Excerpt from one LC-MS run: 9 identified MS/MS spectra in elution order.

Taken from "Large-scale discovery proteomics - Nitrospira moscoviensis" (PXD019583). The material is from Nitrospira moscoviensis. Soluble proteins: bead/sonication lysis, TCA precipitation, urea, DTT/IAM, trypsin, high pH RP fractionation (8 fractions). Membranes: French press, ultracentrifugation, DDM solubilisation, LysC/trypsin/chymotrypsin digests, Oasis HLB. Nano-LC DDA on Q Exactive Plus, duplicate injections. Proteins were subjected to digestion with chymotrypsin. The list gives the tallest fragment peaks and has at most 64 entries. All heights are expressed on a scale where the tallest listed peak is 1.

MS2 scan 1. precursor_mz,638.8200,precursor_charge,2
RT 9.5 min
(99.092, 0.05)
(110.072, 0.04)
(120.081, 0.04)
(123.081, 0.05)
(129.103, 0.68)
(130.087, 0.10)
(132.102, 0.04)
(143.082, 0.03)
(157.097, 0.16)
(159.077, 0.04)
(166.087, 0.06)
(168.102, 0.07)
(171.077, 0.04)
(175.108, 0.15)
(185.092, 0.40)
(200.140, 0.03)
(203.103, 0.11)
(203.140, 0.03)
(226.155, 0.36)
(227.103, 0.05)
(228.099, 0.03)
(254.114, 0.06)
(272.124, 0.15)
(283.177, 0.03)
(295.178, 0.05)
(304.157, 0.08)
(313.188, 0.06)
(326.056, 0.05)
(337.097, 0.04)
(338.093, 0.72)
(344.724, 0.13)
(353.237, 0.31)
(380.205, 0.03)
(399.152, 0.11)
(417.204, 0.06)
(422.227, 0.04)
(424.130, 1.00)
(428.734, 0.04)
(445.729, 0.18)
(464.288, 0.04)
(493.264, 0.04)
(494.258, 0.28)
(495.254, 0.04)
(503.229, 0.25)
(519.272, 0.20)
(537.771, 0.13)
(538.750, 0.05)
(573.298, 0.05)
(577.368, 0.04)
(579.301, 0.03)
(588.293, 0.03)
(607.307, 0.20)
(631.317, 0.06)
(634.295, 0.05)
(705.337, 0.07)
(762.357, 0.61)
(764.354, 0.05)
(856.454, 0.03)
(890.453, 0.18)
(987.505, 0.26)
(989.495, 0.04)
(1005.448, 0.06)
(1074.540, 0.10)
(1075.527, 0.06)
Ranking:
1. TTSPKGADNVRM, 99%
What each peak is: 175.108 = a2, 185.092 = b2-H2O, 203.103 = b2, 272.124 = b3-H2O, 283.177 = int(PKG), 295.178 = int(SPK-H2O), 313.188 = int(SPK), 445.729 = y8++, 494.258 = y9++, 519.272 = y4, 537.771 = y10++, 588.293 = y11++, 634.295 = y5, 705.337 = y6, 762.357 = y7, 890.453 = y8, 987.505 = y9, 1074.540 = y10

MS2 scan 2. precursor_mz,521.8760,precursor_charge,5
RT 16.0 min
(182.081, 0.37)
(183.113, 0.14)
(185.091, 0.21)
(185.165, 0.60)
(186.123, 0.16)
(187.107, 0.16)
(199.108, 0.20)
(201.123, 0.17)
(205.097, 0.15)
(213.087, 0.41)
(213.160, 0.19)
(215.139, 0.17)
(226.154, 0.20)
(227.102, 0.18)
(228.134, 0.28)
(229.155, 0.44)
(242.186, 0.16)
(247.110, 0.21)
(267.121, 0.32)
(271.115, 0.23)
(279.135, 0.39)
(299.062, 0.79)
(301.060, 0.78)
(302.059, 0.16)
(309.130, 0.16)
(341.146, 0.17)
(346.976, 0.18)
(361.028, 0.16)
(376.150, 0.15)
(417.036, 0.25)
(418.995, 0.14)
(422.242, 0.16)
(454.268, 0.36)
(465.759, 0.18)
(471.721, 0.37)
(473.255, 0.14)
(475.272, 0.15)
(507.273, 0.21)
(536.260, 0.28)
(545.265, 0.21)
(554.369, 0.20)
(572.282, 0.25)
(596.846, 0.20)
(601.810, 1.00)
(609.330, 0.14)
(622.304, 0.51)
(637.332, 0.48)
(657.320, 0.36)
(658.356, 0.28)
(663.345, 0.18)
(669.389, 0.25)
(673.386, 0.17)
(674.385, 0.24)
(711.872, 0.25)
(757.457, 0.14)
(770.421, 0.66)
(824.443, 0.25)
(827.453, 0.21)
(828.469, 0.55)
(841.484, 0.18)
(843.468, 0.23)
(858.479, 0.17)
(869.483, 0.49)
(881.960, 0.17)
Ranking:
1. KLPDYPENPKDDKEREIKARY via the M+1 peak, 85%
2. something unlisted, 15%
What each peak is: 182.081 = y1, 242.186 = b2, 454.268 = b4, 596.846 = y9++, 663.345 = y16+++, 711.872 = y11++, 824.443 = y13++

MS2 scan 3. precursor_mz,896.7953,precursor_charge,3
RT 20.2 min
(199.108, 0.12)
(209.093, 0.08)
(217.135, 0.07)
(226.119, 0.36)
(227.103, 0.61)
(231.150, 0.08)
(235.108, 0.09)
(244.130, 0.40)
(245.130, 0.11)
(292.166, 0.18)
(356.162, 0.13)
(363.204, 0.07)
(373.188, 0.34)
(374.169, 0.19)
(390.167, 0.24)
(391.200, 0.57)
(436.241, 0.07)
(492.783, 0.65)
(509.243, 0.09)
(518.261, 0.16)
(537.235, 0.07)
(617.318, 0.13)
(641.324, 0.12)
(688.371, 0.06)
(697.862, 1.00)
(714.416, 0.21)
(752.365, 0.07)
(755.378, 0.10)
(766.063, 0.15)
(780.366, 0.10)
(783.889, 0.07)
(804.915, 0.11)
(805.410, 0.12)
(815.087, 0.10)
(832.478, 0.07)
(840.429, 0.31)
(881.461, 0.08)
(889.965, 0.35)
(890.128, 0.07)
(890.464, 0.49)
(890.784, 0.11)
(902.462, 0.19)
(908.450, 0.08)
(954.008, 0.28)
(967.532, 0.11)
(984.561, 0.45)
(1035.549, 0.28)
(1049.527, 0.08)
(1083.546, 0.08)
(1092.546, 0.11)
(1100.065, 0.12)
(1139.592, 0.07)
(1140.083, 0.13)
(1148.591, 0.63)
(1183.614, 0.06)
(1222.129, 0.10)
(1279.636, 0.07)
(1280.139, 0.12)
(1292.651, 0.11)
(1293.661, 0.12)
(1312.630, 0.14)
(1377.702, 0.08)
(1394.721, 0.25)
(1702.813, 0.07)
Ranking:
1. KDFPEYKVAVDGHTDNRPIRSEL via the M+2 peak, 99%
What each peak is: 217.135 = int(FP-CO), 226.119 = b2-H2O, 227.103 = b2-NH3, 244.130 = b2, 245.130 = int(FP), 292.166 = int(YK), 363.204 = a3, 373.188 = b3-H2O, 374.169 = b3-NH3, 390.167 = int(PEY), 391.200 = b3, 492.783 = y8++, 518.261 = int(PEYK), 537.235 = int(FPEY), 688.371 = int(PEYKVA), 697.862 = y12++, 714.416 = y6, 752.365 = a6, 755.378 = y13++, 766.063 = y20+++, 780.366 = b6, 804.915 = y14++, 805.410 = y14++ iso1, 815.087 = y21+++, 840.429 = y15++, 881.461 = y16-NH3++, 889.965 = y16++, 890.128 = precursor-H2O+++, 890.464 = precursor-H2O+++ iso1, 908.450 = b7, 954.008 = y17++, 967.532 = y8-NH3, 984.561 = y8, 1035.549 = y18++, 1083.546 = b19-NH3++, 1100.065 = y19++, 1139.592 = y20-H2O++, 1140.083 = y20-NH3++, 1148.591 = y20++, 1183.614 = y10-NH3, 1222.129 = y21++, 1279.636 = y22++, 1280.139 = y22++ iso1, 1292.651 = b11, 1293.661 = b11 iso1, 1377.702 = y12-NH3, 1394.721 = y12, 1702.813 = b15

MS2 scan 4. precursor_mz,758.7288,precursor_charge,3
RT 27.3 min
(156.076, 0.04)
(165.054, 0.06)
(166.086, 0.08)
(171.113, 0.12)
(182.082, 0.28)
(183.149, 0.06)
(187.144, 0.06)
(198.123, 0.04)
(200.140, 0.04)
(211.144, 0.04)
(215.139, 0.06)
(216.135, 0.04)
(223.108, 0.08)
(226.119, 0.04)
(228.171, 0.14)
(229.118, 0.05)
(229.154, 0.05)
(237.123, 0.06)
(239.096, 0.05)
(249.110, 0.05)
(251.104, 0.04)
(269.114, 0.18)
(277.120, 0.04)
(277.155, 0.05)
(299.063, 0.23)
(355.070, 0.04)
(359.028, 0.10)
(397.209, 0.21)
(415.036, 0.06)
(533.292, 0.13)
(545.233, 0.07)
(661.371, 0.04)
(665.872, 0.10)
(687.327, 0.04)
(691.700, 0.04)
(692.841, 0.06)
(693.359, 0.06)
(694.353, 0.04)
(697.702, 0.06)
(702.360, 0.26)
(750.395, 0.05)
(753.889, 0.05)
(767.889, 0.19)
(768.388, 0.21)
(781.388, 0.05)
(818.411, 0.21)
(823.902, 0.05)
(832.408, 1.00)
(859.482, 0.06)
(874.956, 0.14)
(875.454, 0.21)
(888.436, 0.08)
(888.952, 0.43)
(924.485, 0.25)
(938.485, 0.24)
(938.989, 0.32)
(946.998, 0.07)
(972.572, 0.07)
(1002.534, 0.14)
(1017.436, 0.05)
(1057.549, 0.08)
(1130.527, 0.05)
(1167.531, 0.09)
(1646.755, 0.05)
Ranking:
1. LYVREGREAPSFEEIVKSY via the M+2 peak, 90%
What each peak is: 182.082 = y1, 198.123 = int(KS-H2O), 216.135 = int(KS), 228.171 = int(VK), 251.104 = y2-H2O, 269.114 = y2, 277.120 = int(FE), 277.155 = b2, 397.209 = y3, 661.371 = b5, 767.889 = b13++, 768.388 = b13++ iso1, 823.902 = b14-NH3++, 832.408 = b14++, 888.952 = b15++, 938.485 = b16++, 938.989 = b16++ iso1, 1002.534 = b17++, 1057.549 = b9-NH3

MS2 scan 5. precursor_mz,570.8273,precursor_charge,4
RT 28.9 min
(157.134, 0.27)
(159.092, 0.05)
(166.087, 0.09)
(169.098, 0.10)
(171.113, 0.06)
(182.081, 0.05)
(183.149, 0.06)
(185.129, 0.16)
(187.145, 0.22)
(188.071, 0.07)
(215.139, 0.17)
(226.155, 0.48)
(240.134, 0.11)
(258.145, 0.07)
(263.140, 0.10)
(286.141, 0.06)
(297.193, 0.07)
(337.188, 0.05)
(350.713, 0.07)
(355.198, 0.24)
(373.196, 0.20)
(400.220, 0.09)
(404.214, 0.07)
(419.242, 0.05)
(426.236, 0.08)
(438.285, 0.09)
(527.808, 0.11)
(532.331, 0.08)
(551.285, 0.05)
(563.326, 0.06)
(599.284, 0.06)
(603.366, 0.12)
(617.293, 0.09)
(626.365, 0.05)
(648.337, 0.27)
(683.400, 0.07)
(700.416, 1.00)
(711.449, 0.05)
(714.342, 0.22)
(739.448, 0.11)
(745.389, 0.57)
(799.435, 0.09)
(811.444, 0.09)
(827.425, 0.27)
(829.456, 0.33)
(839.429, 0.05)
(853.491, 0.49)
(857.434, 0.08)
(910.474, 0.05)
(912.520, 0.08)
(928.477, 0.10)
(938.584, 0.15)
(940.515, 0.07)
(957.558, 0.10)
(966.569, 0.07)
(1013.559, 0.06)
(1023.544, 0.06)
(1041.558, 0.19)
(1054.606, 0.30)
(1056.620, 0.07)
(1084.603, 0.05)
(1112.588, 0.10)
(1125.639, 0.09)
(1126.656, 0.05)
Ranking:
1. LAEERDLITIAPKEPALRPF via the M+1 peak, 99%
What each peak is: 157.134 = a2, 166.087 = y1, 169.098 = int(AP), 185.129 = b2, 187.145 = int(IT-CO), 215.139 = int(IT), 226.155 = int(PK), 240.134 = int(KE-H2O), 258.145 = int(KE), 263.140 = y2, 297.193 = int(APK), 337.188 = int(PKE-H2O), 350.713 = y6++, 355.198 = int(PKE), 419.242 = y3, 426.236 = int(APKE), 438.285 = int(PALR), 527.808 = y9++, 532.331 = y4, 563.326 = y10++, 603.366 = y5, 683.400 = y6-NH3, 700.416 = y6, 714.342 = b6, 799.435 = a7, 811.444 = y7-H2O, 827.425 = b7, 829.456 = y7, 912.520 = a8, 940.515 = b8, 957.558 = y8, 1013.559 = a9, 1023.544 = b9-H2O, 1041.558 = b9, 1054.606 = y9, 1125.639 = y10

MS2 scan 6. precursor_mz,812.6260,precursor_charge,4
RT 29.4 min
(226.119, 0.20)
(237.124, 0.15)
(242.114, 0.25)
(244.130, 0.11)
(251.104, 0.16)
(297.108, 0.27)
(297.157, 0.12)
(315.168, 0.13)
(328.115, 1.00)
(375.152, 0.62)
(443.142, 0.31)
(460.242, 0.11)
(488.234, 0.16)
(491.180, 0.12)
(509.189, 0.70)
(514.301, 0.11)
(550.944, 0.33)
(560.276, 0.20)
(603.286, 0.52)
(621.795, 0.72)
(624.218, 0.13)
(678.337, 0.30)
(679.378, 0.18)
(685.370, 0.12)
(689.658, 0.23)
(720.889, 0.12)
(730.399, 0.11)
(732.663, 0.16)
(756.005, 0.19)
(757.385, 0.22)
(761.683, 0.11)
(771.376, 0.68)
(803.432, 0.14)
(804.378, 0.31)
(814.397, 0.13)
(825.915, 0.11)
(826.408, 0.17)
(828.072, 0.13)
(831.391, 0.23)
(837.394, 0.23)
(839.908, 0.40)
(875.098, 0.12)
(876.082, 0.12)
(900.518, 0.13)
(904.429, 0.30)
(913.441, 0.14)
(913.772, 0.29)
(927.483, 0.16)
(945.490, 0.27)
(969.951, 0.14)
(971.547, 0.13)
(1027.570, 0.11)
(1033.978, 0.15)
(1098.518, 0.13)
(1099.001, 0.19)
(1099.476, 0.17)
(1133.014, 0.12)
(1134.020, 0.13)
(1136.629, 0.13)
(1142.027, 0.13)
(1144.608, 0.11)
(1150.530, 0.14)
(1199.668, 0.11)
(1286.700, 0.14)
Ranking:
1. AGVGERTREGNDLWHEMQESKVIDPDDY via the M+1 peak, 99%
What each peak is: 297.108 = y2, 328.115 = int(DPD), 443.142 = int(DPDD), 491.180 = y4-H2O, 509.189 = y4, 560.276 = b15+++, 603.286 = b16+++, 621.795 = b12++, 624.218 = y5, 678.337 = b13++, 689.658 = b18+++, 732.663 = b19+++, 761.683 = b20+++, 771.376 = b14++, 804.378 = b21+++, 831.391 = b15-NH3++, 837.394 = b22+++, 839.908 = b15++, 875.098 = b23+++, 904.429 = b16++, 913.441 = b24+++, 913.772 = b24+++ iso1, 969.951 = b17++, 1033.978 = b18++, 1133.014 = b20-H2O++, 1142.027 = b20++

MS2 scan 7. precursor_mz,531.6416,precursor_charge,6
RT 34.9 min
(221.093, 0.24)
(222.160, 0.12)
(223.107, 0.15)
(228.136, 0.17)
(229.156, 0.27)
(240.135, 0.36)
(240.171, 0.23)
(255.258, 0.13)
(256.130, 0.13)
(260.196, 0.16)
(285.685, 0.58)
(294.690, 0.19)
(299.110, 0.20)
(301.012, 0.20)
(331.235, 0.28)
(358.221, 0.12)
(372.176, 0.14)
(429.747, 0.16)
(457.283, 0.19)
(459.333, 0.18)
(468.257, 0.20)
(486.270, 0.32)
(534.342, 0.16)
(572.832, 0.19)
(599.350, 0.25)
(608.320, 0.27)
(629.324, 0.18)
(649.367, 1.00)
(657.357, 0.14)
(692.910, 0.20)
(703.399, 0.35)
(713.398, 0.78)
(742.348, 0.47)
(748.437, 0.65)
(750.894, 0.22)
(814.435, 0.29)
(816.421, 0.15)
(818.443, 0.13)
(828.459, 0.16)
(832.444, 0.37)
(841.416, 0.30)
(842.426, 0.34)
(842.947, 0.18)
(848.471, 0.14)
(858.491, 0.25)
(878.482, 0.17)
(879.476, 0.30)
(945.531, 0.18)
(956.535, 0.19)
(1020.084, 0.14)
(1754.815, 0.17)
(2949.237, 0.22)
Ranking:
1. KKSSAGELERAKRQADALVKALEDEKAKL via the M+2 peak, 90%
What each peak is: 240.171 = b2-NH3, 260.196 = y2, 285.685 = y5-H2O++, 294.690 = y5++, 331.235 = y3, 372.176 = int(ELE), 459.333 = y4, 572.832 = y10++, 703.399 = y6, 814.435 = y7-H2O, 832.444 = y7, 878.482 = b16++, 945.531 = y8, 1020.084 = b19++

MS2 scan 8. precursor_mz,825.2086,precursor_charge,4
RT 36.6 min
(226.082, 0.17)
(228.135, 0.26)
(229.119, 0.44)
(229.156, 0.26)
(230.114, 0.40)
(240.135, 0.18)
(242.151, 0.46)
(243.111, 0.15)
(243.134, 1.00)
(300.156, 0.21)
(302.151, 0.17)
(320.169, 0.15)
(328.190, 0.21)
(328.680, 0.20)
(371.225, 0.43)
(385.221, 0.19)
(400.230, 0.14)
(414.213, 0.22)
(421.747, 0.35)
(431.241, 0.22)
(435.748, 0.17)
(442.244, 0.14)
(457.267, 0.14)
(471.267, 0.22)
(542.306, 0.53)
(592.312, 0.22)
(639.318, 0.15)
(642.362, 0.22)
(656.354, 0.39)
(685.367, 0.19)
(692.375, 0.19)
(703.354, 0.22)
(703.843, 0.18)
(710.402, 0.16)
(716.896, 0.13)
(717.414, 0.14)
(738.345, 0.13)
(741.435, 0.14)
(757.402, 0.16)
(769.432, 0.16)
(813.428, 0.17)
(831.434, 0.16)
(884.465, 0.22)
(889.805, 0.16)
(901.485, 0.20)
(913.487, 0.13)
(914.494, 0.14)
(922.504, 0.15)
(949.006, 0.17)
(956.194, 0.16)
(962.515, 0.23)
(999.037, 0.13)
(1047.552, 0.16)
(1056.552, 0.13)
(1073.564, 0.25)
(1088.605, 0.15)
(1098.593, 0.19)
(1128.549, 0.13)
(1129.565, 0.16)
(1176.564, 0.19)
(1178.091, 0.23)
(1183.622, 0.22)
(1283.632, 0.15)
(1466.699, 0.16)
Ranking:
1. REGAKNITAGANPM(ox)EIKRGIDKAVEVVVAEL via the M+3 peak, 90%
What each peak is: 230.114 = int(TAG), 243.111 = int(GAN), 243.134 = y2-H2O, 300.156 = int(AVE), 320.169 = b6-NH3++, 328.190 = int(VEV), 328.680 = b6++, 385.221 = b7++, 414.213 = b4, 435.748 = b8++, 442.244 = int(RGID), 471.267 = b9++, 542.306 = b5, 592.312 = b12++, 639.318 = b6-NH3, 656.354 = b6, 769.432 = b7, 813.428 = b23+++, 922.504 = b26+++, 1183.622 = b12

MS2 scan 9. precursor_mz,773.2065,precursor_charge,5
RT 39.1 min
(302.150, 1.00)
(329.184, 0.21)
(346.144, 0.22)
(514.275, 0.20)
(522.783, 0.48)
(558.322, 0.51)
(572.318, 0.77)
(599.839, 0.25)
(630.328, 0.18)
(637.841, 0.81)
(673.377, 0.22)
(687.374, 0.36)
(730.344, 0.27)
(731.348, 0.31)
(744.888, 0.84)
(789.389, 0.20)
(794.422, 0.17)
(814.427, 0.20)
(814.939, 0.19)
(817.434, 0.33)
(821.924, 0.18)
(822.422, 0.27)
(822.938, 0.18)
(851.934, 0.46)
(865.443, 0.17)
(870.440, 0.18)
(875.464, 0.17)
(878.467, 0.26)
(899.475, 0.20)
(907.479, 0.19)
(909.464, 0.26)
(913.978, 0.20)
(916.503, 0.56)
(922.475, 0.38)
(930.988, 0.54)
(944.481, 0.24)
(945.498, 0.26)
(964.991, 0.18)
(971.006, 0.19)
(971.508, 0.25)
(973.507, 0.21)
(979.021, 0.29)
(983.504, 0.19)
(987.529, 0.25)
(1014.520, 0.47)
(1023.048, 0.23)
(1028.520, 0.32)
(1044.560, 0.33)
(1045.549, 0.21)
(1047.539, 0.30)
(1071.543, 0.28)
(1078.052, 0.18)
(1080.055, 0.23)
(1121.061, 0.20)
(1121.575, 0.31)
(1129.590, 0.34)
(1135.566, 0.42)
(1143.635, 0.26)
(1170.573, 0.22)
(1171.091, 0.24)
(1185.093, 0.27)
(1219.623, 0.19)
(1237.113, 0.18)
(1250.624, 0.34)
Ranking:
1. VQKFREQQVMVDVDNALSAIERAKERMEAAAQSL via the M+1 peak, 90%
What each peak is: 329.184 = y3-H2O, 346.144 = int(MVD), 514.275 = b8-NH3++, 522.783 = b8++, 572.318 = b9++, 637.841 = b10++, 687.374 = b11++, 744.888 = b12++, 794.422 = b13++, 851.934 = b14++, 878.467 = y16-H2O++, 899.475 = b7-NH3, 916.503 = b7, 922.475 = y17-NH3++, 930.988 = y17++, 944.481 = b16++, 979.021 = y18-NH3++, 987.529 = y18++, 1023.048 = y19++, 1044.560 = b8, 1071.543 = b19-NH3++, 1080.055 = b19++, 1143.635 = b9